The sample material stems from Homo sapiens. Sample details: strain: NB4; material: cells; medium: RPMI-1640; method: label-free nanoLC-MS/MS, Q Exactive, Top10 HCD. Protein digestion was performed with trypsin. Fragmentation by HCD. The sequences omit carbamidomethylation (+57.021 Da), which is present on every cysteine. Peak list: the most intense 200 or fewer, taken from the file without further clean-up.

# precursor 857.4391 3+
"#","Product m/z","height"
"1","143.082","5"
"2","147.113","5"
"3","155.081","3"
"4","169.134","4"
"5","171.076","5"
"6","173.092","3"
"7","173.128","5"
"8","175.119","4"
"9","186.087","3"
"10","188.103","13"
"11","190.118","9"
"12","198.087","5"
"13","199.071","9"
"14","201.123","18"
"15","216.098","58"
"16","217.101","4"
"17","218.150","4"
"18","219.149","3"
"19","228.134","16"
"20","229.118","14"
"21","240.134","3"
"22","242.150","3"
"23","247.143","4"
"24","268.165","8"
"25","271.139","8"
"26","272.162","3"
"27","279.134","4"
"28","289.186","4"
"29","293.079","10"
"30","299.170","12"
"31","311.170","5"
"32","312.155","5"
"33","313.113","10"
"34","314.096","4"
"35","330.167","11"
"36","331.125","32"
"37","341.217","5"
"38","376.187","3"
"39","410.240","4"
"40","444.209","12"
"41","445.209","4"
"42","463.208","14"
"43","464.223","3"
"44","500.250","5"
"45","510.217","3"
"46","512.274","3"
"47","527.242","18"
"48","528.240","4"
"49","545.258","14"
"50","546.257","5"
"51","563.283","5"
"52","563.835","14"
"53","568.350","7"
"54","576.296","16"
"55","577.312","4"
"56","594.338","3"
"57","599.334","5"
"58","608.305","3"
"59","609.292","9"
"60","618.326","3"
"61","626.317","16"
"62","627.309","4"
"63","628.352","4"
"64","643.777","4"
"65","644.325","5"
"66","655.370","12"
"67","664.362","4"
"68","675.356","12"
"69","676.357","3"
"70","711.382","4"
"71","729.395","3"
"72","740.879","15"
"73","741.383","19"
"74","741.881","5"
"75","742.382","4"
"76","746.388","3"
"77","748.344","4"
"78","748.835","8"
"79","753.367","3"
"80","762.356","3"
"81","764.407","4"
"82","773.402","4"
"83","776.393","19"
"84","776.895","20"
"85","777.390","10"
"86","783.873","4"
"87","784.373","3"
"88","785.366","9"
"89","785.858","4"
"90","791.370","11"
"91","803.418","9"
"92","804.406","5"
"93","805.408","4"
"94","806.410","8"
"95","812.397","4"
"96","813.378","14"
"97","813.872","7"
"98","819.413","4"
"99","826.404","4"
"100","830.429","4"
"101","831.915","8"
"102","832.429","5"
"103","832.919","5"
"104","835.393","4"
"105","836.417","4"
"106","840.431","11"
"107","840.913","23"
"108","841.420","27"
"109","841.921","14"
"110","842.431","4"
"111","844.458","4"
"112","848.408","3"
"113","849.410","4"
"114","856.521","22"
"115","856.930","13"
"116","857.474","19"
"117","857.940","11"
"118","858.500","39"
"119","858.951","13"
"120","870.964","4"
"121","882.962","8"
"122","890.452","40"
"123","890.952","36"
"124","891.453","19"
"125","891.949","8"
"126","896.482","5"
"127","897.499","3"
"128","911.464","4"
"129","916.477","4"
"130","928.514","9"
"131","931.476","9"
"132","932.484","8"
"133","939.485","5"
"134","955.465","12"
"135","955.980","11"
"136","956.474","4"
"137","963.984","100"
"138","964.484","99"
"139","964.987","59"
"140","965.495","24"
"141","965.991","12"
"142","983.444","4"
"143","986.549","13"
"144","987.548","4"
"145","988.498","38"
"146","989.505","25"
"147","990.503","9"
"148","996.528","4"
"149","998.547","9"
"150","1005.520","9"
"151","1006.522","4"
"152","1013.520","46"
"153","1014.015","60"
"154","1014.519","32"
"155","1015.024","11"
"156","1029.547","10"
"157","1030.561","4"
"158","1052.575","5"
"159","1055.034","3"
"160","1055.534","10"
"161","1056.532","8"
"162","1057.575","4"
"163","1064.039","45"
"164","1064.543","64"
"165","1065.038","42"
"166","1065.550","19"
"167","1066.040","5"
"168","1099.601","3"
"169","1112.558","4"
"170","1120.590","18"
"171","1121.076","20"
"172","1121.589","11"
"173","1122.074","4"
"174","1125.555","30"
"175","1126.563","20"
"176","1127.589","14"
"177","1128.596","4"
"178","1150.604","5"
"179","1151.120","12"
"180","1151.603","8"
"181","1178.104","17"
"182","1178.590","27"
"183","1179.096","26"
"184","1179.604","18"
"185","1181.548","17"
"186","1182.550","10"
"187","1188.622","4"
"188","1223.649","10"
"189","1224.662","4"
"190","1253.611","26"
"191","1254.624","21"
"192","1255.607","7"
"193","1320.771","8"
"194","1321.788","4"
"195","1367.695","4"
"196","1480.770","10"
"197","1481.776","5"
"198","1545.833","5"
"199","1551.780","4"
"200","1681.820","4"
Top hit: NTDLTVFVEANIQHGQQVLCQR (90%)
Molecular formula: C109H176N34O36S; Theoretical neutral mass: 2569.2707 Da; Bonds covered: 18 of 21; Protein: Phosphatidylinositol 4,5-bisphosphate 3-kinase catalytic subunit gamma isoform (PIK3CG, P48736); Order taken from the database: F7-V8, N11-I12, C20-Q21
Assignments: 963.984 = y16²⁺ | 964.484 = y16²⁺+i | 1064.543 = y18²⁺+i | 1014.015 = y17²⁺+i | 964.987 = y16²⁺+2i | 216.098 = b2 | 1013.520 = y17²⁺ | 1064.039 = y18²⁺ | 1065.038 = y18²⁺+2i | 890.452 = b8 | 988.498 = y8 | 1014.519 = y17²⁺+2i | 331.125 = b3 | 1125.555 = y9 | 841.420 = y14²⁺+i | 1253.611 = y10 | 989.505 = y8+i | 965.495 = y16²⁺+3i | 840.913 = y14²⁺ | 1254.624 = y10+i | 1126.563 = y9+i | 776.895 = y13²⁺+i | 741.383 = y12²⁺+i | 891.453 = b8+i | 776.393 = y13²⁺ | 527.242 = b5-H2O | 1120.590 = y19²⁺ | 201.123 = int. TV | 1178.104 = y20²⁺ | 626.317 = b6-H2O | 228.134 = int. NI | 576.296 = y4 | 740.879 = y12²⁺ | 229.118 = int. DL | 463.208 = y3 | 841.921 = y14²⁺+2i | 545.258 = b5 | 188.103 = a2 | 299.170 = int. ANI | 955.465 = y16-NH3²⁺ | 675.356 = y5 | 444.209 = b4 | 1015.024 = y17²⁺+3i | 330.167 = int. TDL | 313.113 = b3-H2O | 1055.534 = y18-NH3²⁺ | 777.390 = y13²⁺+2i | 931.476 = y7 | 803.418 = y6 | 199.071 = b2-NH3 | 990.503 = y8+2i | 932.484 = y7+i | 831.915 = y14-H2O²⁺ | 546.257 = b5+i | 198.087 = b2-H2O | 173.128 = int. TV-CO | 312.155 = int. TDL-H2O | 741.881 = y12²⁺+2i | 341.217 = int. QVL | 563.283 = y9²⁺ | 644.325 = b6 | 742.382 = y12²⁺+3i | 175.119 = y1 | 247.143 = int. VF | 217.101 = b2+i | 627.309 = y10²⁺ | 445.209 = b4+i | 1551.780 = y13 | 819.413 = y21³⁺ | 314.096 = b3-NH3 | 1055.034 = y18-H2O²⁺ | 219.149 = int. VF-CO | 376.187 = int. FVE | 242.150 = int. IQ | 186.087 = int. AN | 676.357 = y5+i